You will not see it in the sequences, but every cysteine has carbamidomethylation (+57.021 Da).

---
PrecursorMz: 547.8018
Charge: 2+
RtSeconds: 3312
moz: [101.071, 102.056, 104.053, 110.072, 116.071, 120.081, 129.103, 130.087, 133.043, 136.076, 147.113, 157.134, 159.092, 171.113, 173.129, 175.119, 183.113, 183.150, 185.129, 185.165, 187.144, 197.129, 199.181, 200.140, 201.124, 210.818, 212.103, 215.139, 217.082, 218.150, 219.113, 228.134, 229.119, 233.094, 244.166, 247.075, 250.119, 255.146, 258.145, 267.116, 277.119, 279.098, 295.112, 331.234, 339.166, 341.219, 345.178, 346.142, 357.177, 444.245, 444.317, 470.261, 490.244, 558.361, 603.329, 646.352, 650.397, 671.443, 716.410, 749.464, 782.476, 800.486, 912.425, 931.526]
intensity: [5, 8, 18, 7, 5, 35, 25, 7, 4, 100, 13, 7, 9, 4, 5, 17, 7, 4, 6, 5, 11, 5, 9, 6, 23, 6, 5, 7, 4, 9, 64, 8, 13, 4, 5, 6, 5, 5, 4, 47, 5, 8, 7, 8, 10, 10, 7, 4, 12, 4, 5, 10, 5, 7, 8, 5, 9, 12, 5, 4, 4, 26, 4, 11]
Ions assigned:
- 136.08: immonium Y
- 267.12: a2+
- 800.49: y7+
- 129.10: y1-H2O+
- 201.12: y2-NH3+
- 104.05: immonium M
- 147.11: y1+
- 671.44: y6+
- 357.18: int(ELN)
- 931.53: y8+
- 341.22: int(LNL)
- 339.17: int(ELN-H2O)
- 470.26: int(ELNL)
- 218.15: y2+
- 228.13: int(LN)
- 331.23: y3+
- 102.06: immonium E
- 295.11: b2+
- 558.36: y5+
- 130.09: y1-NH3+
- 157.13: int(LA-CO)
- 185.13: int(LA)
- 200.14: y2-H2O+
- 444.32: y4+
- 782.48: y7-H2O+
Putative peptide: YMELNLLAK (99%)
Modifications: none
Theoretical neutral mass: 1093.5842 Da
Precursor mass error: +4.5 ppm
Bond coverage: 8 of 8
Protein match: Prefoldin subunit 3 (LOC116286305, A0A6P8H7D5)
Protein positions: 71-79
Observed mass: 1093.589 Da

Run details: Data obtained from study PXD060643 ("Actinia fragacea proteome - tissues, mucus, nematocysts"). Organism: Actinia fragacea. Sample details: extract: SDT buffer protein extract, trypsin digest. Proteins were cut into peptides with trypsin. Run on Q Exactive HF, fragmented with HCD.